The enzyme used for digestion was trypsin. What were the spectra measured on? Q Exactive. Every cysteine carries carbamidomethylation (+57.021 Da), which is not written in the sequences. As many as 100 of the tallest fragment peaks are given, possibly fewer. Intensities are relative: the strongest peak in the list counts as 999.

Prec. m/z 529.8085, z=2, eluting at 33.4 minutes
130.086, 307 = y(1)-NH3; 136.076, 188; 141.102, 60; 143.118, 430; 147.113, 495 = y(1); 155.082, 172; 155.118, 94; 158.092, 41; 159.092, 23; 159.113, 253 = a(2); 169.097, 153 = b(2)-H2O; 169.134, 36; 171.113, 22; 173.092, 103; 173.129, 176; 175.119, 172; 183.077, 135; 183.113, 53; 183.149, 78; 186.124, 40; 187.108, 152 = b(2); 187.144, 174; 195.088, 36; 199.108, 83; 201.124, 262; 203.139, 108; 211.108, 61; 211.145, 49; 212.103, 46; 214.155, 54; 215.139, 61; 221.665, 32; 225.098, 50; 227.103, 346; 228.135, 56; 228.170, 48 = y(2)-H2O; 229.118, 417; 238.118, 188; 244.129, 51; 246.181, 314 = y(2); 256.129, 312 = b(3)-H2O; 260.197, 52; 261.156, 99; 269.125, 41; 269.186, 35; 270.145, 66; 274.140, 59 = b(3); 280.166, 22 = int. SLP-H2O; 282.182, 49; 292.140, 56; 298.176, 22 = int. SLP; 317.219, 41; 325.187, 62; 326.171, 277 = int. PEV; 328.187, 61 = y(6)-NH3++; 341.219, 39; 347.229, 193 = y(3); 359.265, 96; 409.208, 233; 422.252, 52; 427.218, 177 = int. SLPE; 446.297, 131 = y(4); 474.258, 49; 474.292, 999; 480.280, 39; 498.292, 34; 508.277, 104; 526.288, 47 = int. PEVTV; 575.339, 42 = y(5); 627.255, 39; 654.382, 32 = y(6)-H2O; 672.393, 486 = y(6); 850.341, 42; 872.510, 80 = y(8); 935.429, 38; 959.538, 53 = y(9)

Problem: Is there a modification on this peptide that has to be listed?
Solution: No reportable modification.

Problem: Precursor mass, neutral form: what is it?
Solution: 1057.602 Da, found by subtracting 1.00728 from the m/z and multiplying the difference by 2.

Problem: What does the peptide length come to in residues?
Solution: 10 residues.

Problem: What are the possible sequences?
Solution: VSSLPEVTVK
Estimated confidence: 99%
Other candidates: none in contention

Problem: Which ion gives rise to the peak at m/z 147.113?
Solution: The annotation at m/z 147.113 is y(1), which stands for the last residue (K), charge 1+.